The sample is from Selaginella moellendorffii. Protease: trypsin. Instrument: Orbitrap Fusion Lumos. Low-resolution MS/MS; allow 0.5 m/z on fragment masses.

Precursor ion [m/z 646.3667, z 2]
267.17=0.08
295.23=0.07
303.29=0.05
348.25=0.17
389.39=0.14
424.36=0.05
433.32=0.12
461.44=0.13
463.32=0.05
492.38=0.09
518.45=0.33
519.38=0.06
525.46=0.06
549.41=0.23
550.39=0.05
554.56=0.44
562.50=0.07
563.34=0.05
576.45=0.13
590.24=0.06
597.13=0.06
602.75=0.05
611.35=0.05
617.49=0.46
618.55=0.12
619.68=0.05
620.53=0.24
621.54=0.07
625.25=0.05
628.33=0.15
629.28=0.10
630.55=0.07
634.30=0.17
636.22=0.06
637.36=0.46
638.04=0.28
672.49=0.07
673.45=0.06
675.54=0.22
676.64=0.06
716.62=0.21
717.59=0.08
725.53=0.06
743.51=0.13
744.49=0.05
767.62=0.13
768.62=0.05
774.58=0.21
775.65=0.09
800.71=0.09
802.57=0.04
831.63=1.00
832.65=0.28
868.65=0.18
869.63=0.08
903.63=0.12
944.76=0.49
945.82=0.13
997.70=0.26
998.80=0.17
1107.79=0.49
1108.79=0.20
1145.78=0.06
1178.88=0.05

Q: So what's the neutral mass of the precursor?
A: M = (m/z − 1.00728) × 2 = 1290.719 Da.

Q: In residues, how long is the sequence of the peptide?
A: Its length is 11 residues.

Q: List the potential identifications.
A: IAYIDVVETLR (0.99)

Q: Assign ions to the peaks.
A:
389.39 y3
518.45 y4
617.49 y5
716.62 y6
831.63 y7
944.76 y8
1107.79 y9
554.56 y9++
1178.88 y10
348.25 b3
461.44 b4
576.45 b5
675.54 b6
774.58 b7
903.63 b8
637.36 prec-H2O++
519.38 y4 iso1
618.55 y5 iso1
676.64 b6 iso1
717.59 y6 iso1
775.65 b7 iso1
832.65 y7 iso1
945.82 y8 iso1
1108.79 y9 iso1

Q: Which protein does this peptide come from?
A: 1,3-beta-glucan synthase (Gsl7-1, D8T771), residues 1225 to 1235; number of other genes with the same peptide: 1.